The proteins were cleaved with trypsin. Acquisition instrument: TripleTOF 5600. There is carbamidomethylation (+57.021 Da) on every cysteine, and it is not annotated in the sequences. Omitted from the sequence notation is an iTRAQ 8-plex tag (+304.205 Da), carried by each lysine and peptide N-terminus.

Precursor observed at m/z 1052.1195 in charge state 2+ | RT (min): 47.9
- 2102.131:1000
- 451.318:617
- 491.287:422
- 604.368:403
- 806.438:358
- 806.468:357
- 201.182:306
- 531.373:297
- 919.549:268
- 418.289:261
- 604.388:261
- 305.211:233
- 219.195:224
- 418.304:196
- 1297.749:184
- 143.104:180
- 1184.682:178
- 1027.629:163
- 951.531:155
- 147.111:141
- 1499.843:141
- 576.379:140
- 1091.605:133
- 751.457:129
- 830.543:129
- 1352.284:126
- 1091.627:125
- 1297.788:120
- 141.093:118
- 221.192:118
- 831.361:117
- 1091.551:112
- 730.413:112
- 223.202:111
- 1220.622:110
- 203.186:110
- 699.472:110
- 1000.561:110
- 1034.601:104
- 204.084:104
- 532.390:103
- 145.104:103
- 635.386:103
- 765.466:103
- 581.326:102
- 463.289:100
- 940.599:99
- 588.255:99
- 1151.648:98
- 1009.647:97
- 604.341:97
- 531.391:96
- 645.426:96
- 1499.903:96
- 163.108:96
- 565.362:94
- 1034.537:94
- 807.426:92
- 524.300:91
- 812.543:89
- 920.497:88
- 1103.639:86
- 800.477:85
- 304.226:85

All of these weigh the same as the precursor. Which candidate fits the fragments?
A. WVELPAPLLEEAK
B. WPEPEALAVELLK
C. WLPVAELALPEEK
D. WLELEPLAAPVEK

Final answer: C, WLPVAELALPEEK. Number of matched b and y ions: 3 for A, 2 for B, 9 for C and 4 for D.

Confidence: 99%
Fragment annotation: 451.318: y1 | 806.468: y4 | 919.549: y5 | 1103.639: y7 | 1499.843: y11 | 491.287: b1 | 604.368: b2 | 800.477: b4 | 1000.561: b6 | 1184.682: b8 | 1297.788: b9 | 463.289: a1 | 576.379: a2 | 581.326: int(PVAELA) | 305.211: intact tag